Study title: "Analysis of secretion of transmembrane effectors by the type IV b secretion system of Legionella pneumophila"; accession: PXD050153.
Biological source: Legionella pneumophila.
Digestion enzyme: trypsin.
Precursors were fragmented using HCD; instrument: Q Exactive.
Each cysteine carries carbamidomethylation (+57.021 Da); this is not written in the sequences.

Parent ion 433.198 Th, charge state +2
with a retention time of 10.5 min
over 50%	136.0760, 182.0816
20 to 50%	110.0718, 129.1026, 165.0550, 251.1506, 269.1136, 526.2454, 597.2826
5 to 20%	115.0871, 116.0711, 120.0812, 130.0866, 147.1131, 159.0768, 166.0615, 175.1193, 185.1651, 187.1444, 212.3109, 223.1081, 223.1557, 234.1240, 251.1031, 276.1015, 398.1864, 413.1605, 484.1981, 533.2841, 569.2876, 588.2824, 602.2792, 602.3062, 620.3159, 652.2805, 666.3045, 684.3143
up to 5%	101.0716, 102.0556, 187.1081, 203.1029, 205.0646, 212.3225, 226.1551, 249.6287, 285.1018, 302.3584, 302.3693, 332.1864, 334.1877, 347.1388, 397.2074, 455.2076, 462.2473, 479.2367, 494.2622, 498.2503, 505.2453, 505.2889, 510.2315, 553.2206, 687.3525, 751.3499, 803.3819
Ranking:
1) IHM(+15.99)GAASY (prob. 0.99)
Modified residues: oxidation on M3 | Formula: C37H56N10O12S | Monoisotopic mass: 864.3800 Da | Share of listed intensity explained: 60% | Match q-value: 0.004 | Protein's organism: Legionella pneumophila | Measured neutral mass: 864.381 Da | Termini: one end was not made by the enzyme | Residues whose order the peaks leave open: I1-H2
Fragment matches:
110.0718,imm. H
136.0760,imm. Y
159.0768,int AS
182.0816,y1
205.0646,int M(+15.99)G
223.1557,a2
251.1031,y2-H2O
251.1506,b2
269.1136,y2
276.1015,int M(+15.99)GA
285.1018,int HM(+15.99)
334.1877,b3-CH4SO
347.1388,int M(+15.99)GAA
398.1864,b3
413.1605,int HM(+15.99)GA
455.2076,b4
462.2473,b5-CH4SO
498.2503,a5
526.2454,b5
533.2841,b6-CH4SO
569.2876,a6
597.2826,b6
620.3159,b7-CH4SO
666.3045,b7-H2O
684.3143,b7